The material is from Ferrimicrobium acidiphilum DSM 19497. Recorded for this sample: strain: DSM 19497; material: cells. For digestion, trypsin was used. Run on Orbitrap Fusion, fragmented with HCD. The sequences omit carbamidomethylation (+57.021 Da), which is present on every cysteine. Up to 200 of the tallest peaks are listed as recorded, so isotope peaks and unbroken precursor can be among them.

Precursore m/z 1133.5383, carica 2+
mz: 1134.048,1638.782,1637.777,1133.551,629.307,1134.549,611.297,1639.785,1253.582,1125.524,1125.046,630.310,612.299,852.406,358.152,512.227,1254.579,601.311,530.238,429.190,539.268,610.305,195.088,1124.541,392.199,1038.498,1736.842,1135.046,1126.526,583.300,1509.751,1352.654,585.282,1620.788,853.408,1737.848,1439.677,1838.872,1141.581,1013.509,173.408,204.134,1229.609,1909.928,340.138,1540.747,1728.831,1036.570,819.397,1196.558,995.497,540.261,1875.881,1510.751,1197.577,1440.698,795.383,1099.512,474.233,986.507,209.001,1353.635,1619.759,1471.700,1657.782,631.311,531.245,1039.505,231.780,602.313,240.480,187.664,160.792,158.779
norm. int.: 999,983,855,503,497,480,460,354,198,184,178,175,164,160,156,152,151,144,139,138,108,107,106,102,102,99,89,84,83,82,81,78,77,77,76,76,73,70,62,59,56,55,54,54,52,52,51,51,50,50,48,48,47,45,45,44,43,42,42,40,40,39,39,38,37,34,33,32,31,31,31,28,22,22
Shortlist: {"HGYATVPTSVGASWGGQAFGMGK": 0.99}
Modifications: none
Formula: C101H148N28O30S
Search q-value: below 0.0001
Protein match: Multiple sugar-binding protein (msmE, A0A0D8FU92)
Neutral mass: 2265.062 Da
Annotated peaks: 195.088 -> b2; 204.134 -> y2; 340.138 -> b3-H2O; 358.152 -> b3; 392.199 -> y4; 429.190 -> b4; 512.227 -> b5-H2O; 530.238 -> b5; 531.245 -> b5 iso1; 539.268 -> y5; 601.311 -> a6; 602.313 -> a6 iso1; 610.305 -> y6; 611.297 -> b6-H2O; 612.299 -> b6-H2O iso1; 629.307 -> b6; 630.310 -> b6 iso1; 631.311 -> b6 iso2; 795.383 -> y8; 819.397 -> y17++; 852.406 -> y9; 853.408 -> y9 iso1; 995.497 -> b10-H2O; 1013.509 -> b10; 1038.498 -> y10; 1039.505 -> y10 iso1; 1124.541 -> prec-H2O++; 1125.046 -> prec-NH3++; 1125.524 -> y11; 1126.526 -> y11 iso1; 1133.551 -> prec++; 1134.048 -> prec++ iso1; 1134.549 -> prec++ iso2; 1135.046 -> prec++ iso3; 1141.581 -> b12; 1196.558 -> y12; 1253.582 -> y13; 1254.579 -> y13 iso1; 1352.654 -> y14; 1439.677 -> y15; 1471.700 -> b15; 1540.747 -> y16; 1619.759 -> y17-H2O; 1637.777 -> y17; 1638.782 -> b17-H2O; 1639.785 -> b17-H2O iso1; 1736.842 -> y18; 1737.848 -> y18 iso1